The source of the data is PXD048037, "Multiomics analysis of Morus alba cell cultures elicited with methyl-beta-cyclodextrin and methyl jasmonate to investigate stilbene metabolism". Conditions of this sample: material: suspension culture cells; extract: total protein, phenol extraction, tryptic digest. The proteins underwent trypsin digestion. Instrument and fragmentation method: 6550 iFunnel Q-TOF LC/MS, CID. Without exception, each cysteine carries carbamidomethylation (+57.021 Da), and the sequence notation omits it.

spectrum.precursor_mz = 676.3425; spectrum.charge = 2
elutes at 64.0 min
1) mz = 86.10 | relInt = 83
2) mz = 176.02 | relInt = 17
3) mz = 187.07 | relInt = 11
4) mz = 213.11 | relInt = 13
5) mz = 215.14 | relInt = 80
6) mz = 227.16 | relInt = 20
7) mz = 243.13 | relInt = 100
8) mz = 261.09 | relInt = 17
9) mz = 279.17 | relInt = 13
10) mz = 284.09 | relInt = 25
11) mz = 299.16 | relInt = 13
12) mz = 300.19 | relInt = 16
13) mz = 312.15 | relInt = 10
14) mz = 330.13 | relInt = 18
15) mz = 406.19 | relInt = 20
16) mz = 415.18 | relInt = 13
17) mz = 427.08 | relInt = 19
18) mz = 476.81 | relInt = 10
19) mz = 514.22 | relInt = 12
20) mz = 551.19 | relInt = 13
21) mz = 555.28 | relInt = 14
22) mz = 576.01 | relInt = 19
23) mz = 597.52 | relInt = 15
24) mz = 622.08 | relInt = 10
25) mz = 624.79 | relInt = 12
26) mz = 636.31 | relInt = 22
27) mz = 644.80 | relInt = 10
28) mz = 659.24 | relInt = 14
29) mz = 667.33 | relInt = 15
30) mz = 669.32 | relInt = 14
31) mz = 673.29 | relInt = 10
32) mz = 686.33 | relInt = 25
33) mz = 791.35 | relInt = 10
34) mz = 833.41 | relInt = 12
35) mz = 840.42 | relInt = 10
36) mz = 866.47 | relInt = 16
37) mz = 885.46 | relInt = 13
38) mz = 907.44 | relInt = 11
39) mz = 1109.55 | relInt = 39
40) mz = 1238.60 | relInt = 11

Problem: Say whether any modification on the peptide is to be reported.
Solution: No, nothing to report.

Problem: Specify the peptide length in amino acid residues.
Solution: Length: 13 residues.

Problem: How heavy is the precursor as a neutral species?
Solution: Using (m/z − 1.00728) × 2, the mass is 1350.670 Da.

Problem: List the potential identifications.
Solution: LEGDASLLFGSDK, probability 0.99

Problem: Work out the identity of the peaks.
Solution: 86.10 is immonium L/I; 187.07 is int(EG); 215.14 is a(2); 243.13 is b(2); 406.19 is y(4); 415.18 is b(4); 555.28 is y(11)++; 667.33 is prec-H2O++; 686.33 is b(7); 866.47 is y(8); 1109.55 is y(11); 1238.60 is y(12)

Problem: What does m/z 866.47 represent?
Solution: The peak at m/z 866.47 comes from y(8), that is, the last 8 residues (SLLFGSDK), charge 1+.

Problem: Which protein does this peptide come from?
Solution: Polygalacturonase inhibitor (L484_028061, W9SWB8, Morus notabilis), residues 227 to 239.

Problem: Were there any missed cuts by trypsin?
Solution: The peptide contains none.

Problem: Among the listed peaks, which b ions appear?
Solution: b2, b4 and b7.